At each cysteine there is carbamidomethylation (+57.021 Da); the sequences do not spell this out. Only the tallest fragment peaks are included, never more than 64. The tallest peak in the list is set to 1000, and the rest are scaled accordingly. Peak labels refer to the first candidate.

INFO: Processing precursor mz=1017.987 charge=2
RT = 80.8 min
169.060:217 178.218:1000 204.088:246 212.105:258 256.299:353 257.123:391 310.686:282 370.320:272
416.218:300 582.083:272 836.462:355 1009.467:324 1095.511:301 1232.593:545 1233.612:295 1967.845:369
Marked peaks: 1095.511 = y9, 1232.593 = y10, 257.123 = b3, 169.060 = b2-NH3, 1009.467 = parent-NH3^2
Candidate: ANAAAYLQHLCFENEGVK
Est. probability: 60%
Neutral mass: 2033.959 Da

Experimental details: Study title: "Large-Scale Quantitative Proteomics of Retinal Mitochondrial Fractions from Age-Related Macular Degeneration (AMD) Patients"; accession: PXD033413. Organism(s): Homo sapiens. Sample conditions: material: retinal pigment epithelium, organelle-enriched fraction; clinical group: no AMD (Minnesota Grading System stage 1). Peptides were generated by digestion with trypsin. Measured on Orbitrap Fusion Lumos.